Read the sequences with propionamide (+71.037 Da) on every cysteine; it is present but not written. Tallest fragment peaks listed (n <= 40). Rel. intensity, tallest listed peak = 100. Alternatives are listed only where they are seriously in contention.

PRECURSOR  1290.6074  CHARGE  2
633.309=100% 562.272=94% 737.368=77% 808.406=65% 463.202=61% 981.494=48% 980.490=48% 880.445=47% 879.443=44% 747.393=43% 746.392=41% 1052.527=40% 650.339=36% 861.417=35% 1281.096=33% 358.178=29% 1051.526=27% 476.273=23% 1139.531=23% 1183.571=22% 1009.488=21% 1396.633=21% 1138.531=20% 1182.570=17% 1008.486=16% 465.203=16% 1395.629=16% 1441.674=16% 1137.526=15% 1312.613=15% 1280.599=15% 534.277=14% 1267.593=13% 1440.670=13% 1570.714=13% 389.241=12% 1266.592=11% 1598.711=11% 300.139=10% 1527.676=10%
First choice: LCYVALDFEQEM(ox)ATAASSSSLEK 90%
Chemical formula: C110H174N26O41S2
Precursor mass error: +9.0 ppm
Bonds covered: 8 of 22
Observed mass: 2579.200 Da
Order not shown by the fragments: L1-M12, L21-K23
Peak labels:
633.309=100%(y6-17) 562.272=94%(none) 737.368=77%(y7) 808.406=65%(y8) 463.202=61%(none) 981.494=48%(y10 isotope) 980.490=48%(y10) 880.445=47%(y9 isotope) 879.443=44%(y9) 747.393=43%(none) 746.392=41%(none) 1052.527=40%(none) 650.339=36%(y6) 861.417=35%(none) 1281.096=33%(none) 358.178=29%(none) 1051.526=27%(y11) 476.273=23%(y4) 1139.531=23%(none) 1183.571=22%(none) 1009.488=21%(none) 1396.633=21%(none) 1138.531=20%(none) 1182.570=17%(none) 1008.486=16%(none) 465.203=16%(none) 1395.629=16%(none) 1441.674=16%(none) 1137.526=15%(none) 1312.613=15%(none) 1280.599=15%(none) 534.277=14%(none) 1267.593=13%(none) 1440.670=13%(none) 1570.714=13%(none) 389.241=12%(y3) 1266.592=11%(none) 1598.711=11%(none) 300.139=10%(none) 1527.676=10%(none)

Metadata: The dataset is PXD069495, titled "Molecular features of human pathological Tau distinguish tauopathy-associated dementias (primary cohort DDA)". Origin (species): Homo sapiens. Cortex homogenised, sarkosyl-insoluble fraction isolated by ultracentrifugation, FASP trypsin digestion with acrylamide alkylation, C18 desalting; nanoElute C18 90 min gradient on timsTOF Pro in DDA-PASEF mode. Sample conditions: material: cerebral cortex; clinical group: chronic traumatic encephalopathy; extract: sarkosyl-insoluble fraction. Proteins were digested with trypsin. Mass spectrometer: timsTOF Pro.